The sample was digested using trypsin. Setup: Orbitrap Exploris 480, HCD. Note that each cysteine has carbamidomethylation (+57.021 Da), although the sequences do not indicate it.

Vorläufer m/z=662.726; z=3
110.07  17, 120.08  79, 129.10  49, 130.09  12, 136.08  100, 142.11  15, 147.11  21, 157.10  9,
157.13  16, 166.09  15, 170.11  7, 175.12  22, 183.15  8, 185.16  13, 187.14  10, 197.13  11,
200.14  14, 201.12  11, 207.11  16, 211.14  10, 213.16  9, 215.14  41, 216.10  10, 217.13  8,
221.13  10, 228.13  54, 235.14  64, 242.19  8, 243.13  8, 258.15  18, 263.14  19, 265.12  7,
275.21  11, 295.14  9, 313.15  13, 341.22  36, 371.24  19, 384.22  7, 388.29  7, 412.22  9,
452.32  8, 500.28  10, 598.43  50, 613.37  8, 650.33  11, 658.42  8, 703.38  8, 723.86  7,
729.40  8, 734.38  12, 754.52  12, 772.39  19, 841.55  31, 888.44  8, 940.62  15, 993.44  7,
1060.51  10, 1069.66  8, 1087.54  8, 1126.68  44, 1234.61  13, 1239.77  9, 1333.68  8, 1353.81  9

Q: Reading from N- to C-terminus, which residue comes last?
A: K (lysine).

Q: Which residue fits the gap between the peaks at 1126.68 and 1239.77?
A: Gap 113.09: leucine or isoleucine (L/I), residue mass 113.08.

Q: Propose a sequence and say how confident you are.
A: VYTGVLNIGEVSGVPIIKK, probability 0.99

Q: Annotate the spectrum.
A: 147.11 y1 | 275.21 y2 | 388.29 y3 | 598.43 y5 | 754.52 y7 | 841.55 y8 | 940.62 y9 | 1069.66 y10 | 1126.68 y11 | 1239.77 y12 | 1353.81 y13 | 263.14 b2 | 129.10 y1-18 | 130.09 y1-17 | 729.40 b7-18 | 235.14 a2 | 258.15 int(TGV) | 341.22 int(LNI) | 384.22 int(GVLN) | 452.32 int(PIIK) | 136.08 immonium Y

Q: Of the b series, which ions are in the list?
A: b2.

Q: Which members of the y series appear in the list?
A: y1, y2, y3, y5, y7, y8, y9, y10, y11, y12 and y13.